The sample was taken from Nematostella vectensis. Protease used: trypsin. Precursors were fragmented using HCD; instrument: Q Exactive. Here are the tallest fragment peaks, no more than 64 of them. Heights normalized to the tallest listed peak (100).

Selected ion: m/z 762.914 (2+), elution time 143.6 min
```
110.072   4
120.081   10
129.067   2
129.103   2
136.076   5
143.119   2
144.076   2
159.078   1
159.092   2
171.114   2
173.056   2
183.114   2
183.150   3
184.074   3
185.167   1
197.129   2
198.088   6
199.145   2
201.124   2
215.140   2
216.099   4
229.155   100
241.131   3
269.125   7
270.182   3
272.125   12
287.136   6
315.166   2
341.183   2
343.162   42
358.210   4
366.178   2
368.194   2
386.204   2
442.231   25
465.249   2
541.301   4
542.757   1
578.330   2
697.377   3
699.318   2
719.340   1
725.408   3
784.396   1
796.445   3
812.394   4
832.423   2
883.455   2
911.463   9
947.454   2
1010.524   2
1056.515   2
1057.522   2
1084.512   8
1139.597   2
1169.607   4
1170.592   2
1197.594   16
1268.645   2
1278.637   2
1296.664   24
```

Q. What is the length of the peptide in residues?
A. Length: 15 residues.

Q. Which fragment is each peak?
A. 229.155 (y2 +PL); 129.067 (b2 +AG); 216.099 (b3 +S); 287.136 (b4 +A); 386.204 (b5 +V); 719.340 (b8 +DAF); 832.423 (b9 +I); 947.454 (b10 +D); 1084.512 (b11 +H); 542.757 (b11^2); 1197.594 (b12 +L); 1296.664 (b13 +V); 198.088 (b3-18); 269.125 (b4-18); 368.194 (b5-18); 358.210 (a5); 1056.515 (a11); 1169.607 (a12); 143.119 (AV-28 internal); 159.078 (SA internal); 171.114 (AV internal); 197.129 (VP internal); 315.166 (GSAV internal); 366.178 (IDH internal); 465.249 (DHLV internal); 110.072 (imm H); 120.081 (imm F); 1057.522 (a11 iso1)

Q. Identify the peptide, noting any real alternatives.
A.
* AGSAVDAFIDHLVPL (confident)

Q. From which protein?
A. 6-phosphogluconate dehydrogenase, decarboxylating (NEMVEDRAFT_v1g230495, A7SLT6), residues 79 to 93.

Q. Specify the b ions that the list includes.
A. b2, b3, b4, b5, b8, b9, b10, b11, b12 and b13.

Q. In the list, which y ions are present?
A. y2.